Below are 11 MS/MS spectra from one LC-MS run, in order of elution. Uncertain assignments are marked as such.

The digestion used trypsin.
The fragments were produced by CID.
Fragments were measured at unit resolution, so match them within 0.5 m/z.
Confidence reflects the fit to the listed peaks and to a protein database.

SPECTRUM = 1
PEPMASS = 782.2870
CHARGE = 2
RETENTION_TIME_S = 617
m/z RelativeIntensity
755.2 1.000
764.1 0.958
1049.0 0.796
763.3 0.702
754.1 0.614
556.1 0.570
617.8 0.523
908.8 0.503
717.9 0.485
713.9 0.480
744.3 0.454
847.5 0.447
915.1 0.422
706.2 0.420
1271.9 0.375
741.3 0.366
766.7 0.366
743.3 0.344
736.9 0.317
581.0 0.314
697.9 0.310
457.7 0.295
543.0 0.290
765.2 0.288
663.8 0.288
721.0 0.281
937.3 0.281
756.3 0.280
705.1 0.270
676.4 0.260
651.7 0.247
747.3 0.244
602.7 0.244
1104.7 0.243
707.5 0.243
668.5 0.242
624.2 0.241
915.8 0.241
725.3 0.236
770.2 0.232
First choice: GSGQQGGGSGC[Carbamidomethyl]GHGSGGC[Carbamidomethyl] - 0.30
Labelled peaks: 457.7 [b5] | 617.8 [y14^2] | 1049.0 [y12]

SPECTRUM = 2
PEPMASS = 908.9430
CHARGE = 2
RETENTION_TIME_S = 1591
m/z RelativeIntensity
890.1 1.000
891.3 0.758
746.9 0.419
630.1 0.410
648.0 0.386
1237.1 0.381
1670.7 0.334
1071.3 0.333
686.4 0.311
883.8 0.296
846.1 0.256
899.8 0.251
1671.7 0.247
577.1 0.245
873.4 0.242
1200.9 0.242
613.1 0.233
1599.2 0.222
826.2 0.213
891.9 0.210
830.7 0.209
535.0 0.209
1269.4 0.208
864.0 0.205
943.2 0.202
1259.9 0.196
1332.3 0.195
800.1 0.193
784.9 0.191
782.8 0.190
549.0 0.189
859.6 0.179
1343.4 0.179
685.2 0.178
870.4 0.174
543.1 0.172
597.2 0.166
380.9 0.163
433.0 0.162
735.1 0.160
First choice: RQAEEAEEQSNVNLAK selected as M+1 - 0.80
Labelled peaks: 597.2 [b5-NH3] | 685.2 [b6] | 686.4 [b12^2] | 800.1 [b14^2] | 830.7 [y15^2] | 873.4 [y8] | 943.2 [b8] | 1071.3 [b9]

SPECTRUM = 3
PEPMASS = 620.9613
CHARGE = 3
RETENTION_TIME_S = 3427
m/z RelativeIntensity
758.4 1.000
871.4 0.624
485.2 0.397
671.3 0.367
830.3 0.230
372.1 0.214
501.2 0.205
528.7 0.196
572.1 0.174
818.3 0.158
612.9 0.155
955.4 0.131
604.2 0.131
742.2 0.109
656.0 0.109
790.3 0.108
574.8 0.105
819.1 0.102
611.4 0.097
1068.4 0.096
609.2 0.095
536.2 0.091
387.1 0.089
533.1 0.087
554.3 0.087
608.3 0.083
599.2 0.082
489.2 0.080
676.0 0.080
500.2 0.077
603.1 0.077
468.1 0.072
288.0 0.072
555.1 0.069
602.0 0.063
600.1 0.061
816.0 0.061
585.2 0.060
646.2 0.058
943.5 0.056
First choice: LEQ[Deamidated]QVDDLEGSLEQEK - 0.55; LEQQ[Deamidated]VDDLEGSLEQEK - 0.25
Labelled peaks (best match): 372.1 [b3] | 387.1 [y3-NH3] | 500.2 [b4] | 533.1 [y4] | 536.2 [b9^2] | 574.8 [y10^2] | 599.2 [b5] | 608.3 [b11^2] | 646.2 [y5] | 656.0 [b12-H2O^2] | 790.3 [y7]

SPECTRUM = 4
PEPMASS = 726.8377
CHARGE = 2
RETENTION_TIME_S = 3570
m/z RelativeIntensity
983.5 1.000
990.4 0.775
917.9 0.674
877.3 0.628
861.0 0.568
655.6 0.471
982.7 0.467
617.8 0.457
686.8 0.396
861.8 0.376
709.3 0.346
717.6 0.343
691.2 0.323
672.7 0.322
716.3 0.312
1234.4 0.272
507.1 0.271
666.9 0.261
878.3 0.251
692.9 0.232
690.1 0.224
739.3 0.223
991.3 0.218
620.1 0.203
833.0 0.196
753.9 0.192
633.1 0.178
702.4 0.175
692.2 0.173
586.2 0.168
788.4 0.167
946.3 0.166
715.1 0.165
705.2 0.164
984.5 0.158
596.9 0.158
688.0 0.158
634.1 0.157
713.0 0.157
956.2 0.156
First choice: AFN[Deamidated]ELGEALAEC[Carbamidomethyl]K - 0.95
Theoretical neutral mass: 1451.6602 Da; Share of listed intensity explained: 35%; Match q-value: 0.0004; Residues whose order the peaks leave open: A1-F2, N3-E4, A10-K13
Labelled peaks: 507.1 [y4] | 617.8 [y11^2] | 620.1 [y5] | 633.1 [b6] | 691.2 [y6] | 692.2 [y6+i] | 717.6 [p-H2O^2] | 877.3 [y8] | 878.3 [y8+i] | 946.3 [b9] | 990.4 [y9] | 991.3 [y9+i] | 1234.4 [y11]

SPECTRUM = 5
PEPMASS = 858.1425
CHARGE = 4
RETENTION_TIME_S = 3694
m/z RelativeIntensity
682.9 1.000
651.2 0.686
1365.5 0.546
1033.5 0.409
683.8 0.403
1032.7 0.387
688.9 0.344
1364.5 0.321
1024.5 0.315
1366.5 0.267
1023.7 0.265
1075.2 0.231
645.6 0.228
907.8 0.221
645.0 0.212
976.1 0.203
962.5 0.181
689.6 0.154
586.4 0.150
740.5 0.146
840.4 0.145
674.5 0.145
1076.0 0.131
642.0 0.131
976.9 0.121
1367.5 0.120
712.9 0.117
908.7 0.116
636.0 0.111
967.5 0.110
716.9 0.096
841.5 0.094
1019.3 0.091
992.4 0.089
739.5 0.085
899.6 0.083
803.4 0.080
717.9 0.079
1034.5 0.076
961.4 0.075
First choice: ESEKEN[Deamidated]YLSEHC[Carbamidomethyl]PPLHIPGSMSEVQELC[Carbamidomethyl]K selected as M+1 - 0.40
Labelled peaks: 674.5 [b11^2] | 682.9 [y12^2] | 739.5 [y13^2] | 740.5 [y19^3 or b19^3] | 907.8 [b15^2] | 961.4 [y17^2] | 967.5 [b16-H2O^2] | 976.9 [b16^2] | 992.4 [y8] | 1032.7 [y18-H2O^2 or b17^2] | 1364.5 [y12]

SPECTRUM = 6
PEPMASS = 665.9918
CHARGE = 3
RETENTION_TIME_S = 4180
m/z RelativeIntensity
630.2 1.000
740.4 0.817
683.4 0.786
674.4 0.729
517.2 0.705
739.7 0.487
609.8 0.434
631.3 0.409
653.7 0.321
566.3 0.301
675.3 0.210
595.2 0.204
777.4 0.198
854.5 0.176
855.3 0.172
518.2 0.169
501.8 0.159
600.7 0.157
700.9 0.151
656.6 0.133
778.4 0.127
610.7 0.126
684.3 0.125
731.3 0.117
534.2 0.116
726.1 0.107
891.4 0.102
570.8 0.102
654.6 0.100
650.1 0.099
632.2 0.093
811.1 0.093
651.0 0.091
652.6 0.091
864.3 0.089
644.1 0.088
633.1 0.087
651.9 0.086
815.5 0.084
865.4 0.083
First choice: THNLEPYFESFINN[Deamidated]LR selected as M+1 - 0.90
Theoretical neutral mass: 1993.9534 Da; Share of listed intensity explained: 57%; Residues whose order the peaks leave open: T1-E5, P6-Y7, N13-N14, L15-R16
Labelled peaks: 501.8 [b8^2] | 517.2 [y4] | 518.2 [y4+i] | 566.3 [b9^2] | 570.8 [y9^2] | 595.2 [b5] | 609.8 [b10^2] | 630.2 [y5] | 631.3 [y5+i] | 683.4 [b11^2] | 700.9 [y11^2] | 739.7 [b12^2] | 777.4 [y6] | 778.4 [y6+i] | 854.5 [b14^2] | 864.3 [y7]

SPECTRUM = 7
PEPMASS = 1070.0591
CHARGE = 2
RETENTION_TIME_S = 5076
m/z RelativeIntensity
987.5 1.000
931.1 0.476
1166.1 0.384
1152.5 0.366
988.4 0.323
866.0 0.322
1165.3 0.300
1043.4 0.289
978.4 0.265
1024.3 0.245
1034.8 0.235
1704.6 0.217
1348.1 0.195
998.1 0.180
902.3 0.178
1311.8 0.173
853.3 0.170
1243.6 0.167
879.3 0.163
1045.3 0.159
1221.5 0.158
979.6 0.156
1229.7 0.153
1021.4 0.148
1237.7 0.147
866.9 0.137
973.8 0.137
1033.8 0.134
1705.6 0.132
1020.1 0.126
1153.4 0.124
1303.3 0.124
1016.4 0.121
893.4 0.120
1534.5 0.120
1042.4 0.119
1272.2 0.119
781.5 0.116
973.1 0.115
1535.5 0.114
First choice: YNTFGEALKQPDGIAVVGIF - 0.90
Theoretical neutral mass: 2138.1048 Da; Share of listed intensity explained: 43%; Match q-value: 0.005; Residues whose order the peaks leave open: Y1-L8, P11-I14, A15-V16, V17-G18, I19-F20
Labelled peaks: 879.3 [b8-NH3] | 931.1 [b18^2] | 987.5 [y10] | 988.4 [y10+i] | 1024.3 [b9] | 1152.5 [b10] | 1153.4 [b10+i] | 1221.5 [a11] | 1243.6 [y12] | 1534.5 [b14] | 1535.5 [b14+i] | 1704.6 [b16] | 1705.6 [b16+i]

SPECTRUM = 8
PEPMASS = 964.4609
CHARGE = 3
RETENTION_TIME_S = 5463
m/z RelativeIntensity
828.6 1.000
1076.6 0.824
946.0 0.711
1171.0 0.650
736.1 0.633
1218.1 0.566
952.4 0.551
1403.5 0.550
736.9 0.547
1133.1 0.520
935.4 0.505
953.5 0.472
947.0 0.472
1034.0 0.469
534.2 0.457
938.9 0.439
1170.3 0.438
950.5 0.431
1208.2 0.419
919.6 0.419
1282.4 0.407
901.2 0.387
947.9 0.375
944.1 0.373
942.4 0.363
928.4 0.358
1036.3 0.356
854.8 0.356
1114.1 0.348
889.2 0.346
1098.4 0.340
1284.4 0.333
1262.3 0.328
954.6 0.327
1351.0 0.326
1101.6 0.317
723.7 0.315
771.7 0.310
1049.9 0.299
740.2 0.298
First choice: SAILEILSSTVEDSGQYNCYIENASGK - 0.60
Labelled peaks: 723.7 [b14^2 or y13^2] | 740.2 [b7] | 938.9 [y17^2] | 1076.6 [y20^2] | 1098.4 [y10] | 1133.1 [y21^2]

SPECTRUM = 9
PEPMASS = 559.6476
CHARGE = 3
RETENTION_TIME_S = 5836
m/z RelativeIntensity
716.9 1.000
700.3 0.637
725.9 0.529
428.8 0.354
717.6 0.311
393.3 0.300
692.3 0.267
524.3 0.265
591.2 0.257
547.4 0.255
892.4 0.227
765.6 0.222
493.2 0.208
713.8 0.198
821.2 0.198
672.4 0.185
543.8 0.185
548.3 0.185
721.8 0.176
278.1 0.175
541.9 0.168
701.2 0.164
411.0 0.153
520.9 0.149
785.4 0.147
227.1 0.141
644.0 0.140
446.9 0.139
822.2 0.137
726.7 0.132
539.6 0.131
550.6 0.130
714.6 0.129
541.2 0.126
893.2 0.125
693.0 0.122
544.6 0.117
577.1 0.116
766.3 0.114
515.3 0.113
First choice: ILLANFLAQ[Deamidated]TEALMK - 0.98
Theoretical neutral mass: 1675.9219 Da; Share of listed intensity explained: 62%; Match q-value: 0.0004; Residues whose order the peaks leave open: L3-N5, E11-A12
Labelled peaks: 227.1 [b2] | 278.1 [y2] | 393.3 [b7^2] | 428.8 [b8^2] | 446.9 [y8^2] | 493.2 [b9^2] | 543.8 [b10^2] | 577.1 [y10^2] | 591.2 [y5] | 644.0 [b12^2] | 672.4 [b6] | 692.3 [y6] | 700.3 [b13^2] | 716.9 [y13-H2O^2] | 725.9 [y13^2] | 766.3 [b14^2] | 785.4 [b7] | 821.2 [y7] | 892.4 [y8] | 893.2 [y8+i]

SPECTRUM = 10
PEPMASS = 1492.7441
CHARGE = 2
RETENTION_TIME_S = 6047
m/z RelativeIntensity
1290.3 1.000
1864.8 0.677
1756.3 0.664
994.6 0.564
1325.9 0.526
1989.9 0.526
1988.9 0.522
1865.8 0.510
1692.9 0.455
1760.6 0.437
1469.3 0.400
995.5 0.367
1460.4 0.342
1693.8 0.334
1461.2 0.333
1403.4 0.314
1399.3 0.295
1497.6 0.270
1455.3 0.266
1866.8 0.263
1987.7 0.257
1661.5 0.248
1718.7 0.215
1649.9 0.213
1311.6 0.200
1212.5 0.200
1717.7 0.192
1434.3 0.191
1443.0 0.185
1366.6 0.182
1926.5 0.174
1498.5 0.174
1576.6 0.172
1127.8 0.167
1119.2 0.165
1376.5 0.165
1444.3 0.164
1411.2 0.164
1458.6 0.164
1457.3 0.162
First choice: unassigned

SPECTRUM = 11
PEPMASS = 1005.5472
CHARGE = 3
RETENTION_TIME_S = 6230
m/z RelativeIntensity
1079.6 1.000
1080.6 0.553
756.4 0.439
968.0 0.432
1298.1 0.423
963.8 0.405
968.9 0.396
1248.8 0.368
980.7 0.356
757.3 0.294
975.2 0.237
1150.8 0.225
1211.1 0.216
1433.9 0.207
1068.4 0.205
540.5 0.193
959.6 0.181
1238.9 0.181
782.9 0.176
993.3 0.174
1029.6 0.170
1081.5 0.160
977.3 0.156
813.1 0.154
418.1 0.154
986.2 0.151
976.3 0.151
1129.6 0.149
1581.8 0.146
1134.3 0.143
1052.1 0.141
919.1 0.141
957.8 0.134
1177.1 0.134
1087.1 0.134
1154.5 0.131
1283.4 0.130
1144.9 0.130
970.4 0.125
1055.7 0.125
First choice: EQYEQILAFVQGTVAEGAPIIPISAQLK selected as M+1 - 0.60
Labelled peaks: 540.5 [y10^2] | 756.4 [y7] | 968.0 [b18^2] | 975.2 [b8] | 976.3 [b8+i] | 1055.7 [y21^2] | 1079.6 [y10] | 1080.6 [y10+i] | 1129.6 [b21^2] | 1150.8 [y11] | 1433.9 [y27-H2O^2 or b27^2]